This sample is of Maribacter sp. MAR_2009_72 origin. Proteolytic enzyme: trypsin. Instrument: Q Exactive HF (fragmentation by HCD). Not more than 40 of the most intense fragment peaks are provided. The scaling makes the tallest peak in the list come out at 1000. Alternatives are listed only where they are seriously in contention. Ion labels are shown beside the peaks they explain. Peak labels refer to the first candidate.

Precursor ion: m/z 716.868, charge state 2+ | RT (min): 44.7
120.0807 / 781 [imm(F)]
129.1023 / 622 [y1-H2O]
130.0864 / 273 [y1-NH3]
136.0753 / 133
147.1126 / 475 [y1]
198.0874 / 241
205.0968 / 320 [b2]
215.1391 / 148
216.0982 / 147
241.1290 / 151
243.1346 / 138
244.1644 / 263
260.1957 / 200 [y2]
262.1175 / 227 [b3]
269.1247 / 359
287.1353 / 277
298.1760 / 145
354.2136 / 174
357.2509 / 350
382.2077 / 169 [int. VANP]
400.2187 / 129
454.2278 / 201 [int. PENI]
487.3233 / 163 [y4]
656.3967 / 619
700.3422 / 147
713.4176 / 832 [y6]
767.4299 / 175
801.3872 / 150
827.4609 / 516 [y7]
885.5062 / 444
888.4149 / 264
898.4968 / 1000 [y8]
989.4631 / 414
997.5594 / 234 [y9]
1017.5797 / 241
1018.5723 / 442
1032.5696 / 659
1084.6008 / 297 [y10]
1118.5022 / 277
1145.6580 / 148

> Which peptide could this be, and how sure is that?
FGGSSVANPENIIK
Estimated probability: 90%

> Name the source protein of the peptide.
Bifunctional aspartate kinase/homoserine dehydrogenase I (thrA, A0ABU7IWQ9, Maribacter cobaltidurans), residues 6 to 19.

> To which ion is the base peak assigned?
m/z: 898.4968 | Ion: y8 | Description: the last 8 residues (ANPENIIK), charge 1+

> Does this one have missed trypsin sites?
No.